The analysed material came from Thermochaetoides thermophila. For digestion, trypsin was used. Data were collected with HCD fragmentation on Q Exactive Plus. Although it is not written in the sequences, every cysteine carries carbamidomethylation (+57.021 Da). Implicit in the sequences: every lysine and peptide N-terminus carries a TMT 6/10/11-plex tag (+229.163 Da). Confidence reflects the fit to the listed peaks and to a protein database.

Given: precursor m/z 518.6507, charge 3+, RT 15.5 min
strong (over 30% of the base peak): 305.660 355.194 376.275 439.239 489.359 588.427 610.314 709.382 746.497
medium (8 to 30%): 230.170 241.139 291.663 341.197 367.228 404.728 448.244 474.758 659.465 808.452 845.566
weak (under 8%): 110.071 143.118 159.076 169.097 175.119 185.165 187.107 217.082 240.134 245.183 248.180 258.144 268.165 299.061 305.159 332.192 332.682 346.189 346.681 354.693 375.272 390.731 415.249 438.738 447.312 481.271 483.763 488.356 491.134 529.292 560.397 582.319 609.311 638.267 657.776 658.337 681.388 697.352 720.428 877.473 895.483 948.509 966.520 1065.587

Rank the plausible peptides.
- HNEVVSAVIK	very high

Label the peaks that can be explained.
imm. H: 110.071
int SA: 159.076
int VS-H2O: 169.097
int VS: 187.107
cleaved tag: 230.170
int VSA-H2O: 240.134
b(2)^2+: 241.139
y(2)^2+: 245.183
int VSA: 258.144
b(3)^2+: 305.660
b(4)-H2O^2+: 346.189
b(4)-NH3^2+: 346.681
b(4)^2+: 355.194
b(1): 367.228
y(1): 376.275
b(5)^2+: 404.728
b(6)-H2O^2+: 439.239
b(6)^2+: 448.244
b(7)-H2O^2+: 474.758
b(2): 481.271
b(7)^2+: 483.763
y(2): 489.359
a(3): 582.319
y(3): 588.427
b(3): 610.314
y(4): 659.465
a(4): 681.388
b(4): 709.382
y(5): 746.497
b(5): 808.452
y(6): 845.566
b(6)-H2O: 877.473
b(6): 895.483
b(7)-H2O: 948.509
b(7): 966.520
b(8): 1065.587